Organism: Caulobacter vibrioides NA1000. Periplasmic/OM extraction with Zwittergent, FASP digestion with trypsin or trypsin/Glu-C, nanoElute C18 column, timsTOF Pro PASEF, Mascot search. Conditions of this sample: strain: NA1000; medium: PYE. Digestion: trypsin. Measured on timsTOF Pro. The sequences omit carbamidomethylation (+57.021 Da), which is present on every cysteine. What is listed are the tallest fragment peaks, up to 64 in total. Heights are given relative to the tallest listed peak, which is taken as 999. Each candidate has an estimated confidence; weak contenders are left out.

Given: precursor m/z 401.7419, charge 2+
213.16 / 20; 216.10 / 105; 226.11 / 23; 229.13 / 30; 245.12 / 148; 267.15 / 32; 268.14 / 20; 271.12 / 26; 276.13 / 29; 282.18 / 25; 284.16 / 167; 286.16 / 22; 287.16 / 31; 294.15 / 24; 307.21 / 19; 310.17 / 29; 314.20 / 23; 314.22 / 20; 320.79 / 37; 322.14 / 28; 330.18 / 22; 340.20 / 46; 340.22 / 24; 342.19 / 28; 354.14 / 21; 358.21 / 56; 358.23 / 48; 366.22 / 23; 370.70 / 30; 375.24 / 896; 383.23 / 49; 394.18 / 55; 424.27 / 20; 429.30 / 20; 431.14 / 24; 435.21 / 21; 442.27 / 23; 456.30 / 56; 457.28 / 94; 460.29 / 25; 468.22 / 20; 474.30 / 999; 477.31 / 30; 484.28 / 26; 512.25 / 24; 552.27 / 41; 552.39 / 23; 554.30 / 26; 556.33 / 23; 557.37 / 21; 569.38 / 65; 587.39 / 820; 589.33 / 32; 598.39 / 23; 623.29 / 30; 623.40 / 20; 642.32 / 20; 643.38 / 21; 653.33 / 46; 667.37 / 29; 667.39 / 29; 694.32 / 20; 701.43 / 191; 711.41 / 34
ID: TNIVLSR
Estimated probability: 98%
Modified residues: none | Molecular formula: C34H63N11O11 | Precursor error: -2.0 ppm | Backbone bonds with an ion: 4 of 6 | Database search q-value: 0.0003 | From protein: Dihydrofolate reductase (CCNA_02210, A0A0H3C9U0)
Peaks accounted for:
375.24 → y3 +LSR
474.30 → y4 +V
587.39 → y5 +I
701.43 → y6 +N
216.10 → b2 +TN
245.12 → y2-NH3
358.21 → y3-NH3
457.28 → y4-NH3
569.38 → y5-H2O